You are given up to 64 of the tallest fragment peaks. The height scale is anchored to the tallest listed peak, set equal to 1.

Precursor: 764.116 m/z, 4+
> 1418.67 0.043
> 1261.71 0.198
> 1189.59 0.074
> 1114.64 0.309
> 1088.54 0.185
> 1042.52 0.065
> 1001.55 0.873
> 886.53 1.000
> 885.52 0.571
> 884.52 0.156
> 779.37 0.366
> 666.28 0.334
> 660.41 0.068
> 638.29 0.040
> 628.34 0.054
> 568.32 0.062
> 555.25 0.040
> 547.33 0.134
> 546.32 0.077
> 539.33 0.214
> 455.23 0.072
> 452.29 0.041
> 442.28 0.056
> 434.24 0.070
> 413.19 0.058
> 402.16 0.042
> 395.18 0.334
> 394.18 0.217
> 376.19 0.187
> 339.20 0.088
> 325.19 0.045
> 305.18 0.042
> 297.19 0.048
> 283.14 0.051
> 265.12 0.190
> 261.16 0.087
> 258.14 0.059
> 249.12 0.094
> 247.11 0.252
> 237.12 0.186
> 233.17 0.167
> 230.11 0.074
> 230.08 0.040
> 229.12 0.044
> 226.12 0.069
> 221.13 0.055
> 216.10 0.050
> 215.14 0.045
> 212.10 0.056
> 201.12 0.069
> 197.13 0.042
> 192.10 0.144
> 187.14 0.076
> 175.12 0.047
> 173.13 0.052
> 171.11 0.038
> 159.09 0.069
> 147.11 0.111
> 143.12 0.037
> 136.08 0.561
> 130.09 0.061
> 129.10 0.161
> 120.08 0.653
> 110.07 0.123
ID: no confident match

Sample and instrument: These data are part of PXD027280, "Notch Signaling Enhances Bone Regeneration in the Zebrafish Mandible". Sample organism: Danio rerio. Conditions of this sample: material: regenerating mandible tissue. Cleaved with trypsin. Instrument = Q Exactive HF. The software merged each recognised isotope cluster into one peak at charge 1.